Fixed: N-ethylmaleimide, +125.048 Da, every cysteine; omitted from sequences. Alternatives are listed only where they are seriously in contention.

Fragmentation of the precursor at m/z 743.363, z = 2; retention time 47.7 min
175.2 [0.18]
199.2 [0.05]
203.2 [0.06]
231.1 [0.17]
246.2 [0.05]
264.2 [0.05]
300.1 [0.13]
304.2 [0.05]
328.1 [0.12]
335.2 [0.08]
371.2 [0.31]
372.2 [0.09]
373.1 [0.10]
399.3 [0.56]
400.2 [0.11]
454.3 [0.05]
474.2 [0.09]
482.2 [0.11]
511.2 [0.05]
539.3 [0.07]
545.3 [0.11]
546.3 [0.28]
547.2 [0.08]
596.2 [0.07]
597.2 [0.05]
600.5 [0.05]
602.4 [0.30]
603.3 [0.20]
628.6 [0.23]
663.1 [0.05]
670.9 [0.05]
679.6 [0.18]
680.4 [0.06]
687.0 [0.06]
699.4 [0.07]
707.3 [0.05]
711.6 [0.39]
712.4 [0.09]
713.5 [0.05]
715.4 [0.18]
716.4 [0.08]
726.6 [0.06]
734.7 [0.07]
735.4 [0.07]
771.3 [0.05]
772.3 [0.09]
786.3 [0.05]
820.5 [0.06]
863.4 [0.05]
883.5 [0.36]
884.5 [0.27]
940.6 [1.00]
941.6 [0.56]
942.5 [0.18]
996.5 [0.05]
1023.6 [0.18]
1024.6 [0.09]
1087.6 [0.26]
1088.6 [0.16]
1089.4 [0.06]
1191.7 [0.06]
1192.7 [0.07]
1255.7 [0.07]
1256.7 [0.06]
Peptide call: [Acetyl]-MGPAM[Oxidation]GPALGAGIER (confidence 90%)
Formula: C62H104N18O20S2 | Calculated mass: 1484.7116 Da | Intensity explained: 57% | Order not shown by the fragments: M1-G2, P7-A8, G12-I13
Fragment assignments: 940.6 is y10; 399.3 is b4; 883.5 is y9; 371.2 is a4; 602.4 is y6; 546.3 is b5; 1087.6 is y11; 628.6 is y13^2; 603.3 is b6; 175.2 is y1; 715.4 is y7; 231.1 is b2; 1088.6 is y11 isotope; 300.1 is a3; 328.1 is b3; 400.2 is b4 isotope; 545.3 is y5; 474.2 is y4; 716.4 is y7 isotope; 547.2 is b5 isotope; 1255.7 is y13; 1256.7 is y13 isotope; 203.2 is a2; 304.2 is y2; 771.3 is b8

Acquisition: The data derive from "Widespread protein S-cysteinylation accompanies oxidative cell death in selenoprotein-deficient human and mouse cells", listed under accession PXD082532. Organisms in this study: Homo sapiens and Mus musculus. Sample details: extract: in-gel tryptic digest. Proteolysis was carried out with trypsin. Fragmentation was carried out by HCD, with Orbitrap Fusion Lumos as the instrument. Expect fragment mass errors of up to 0.5 m/z.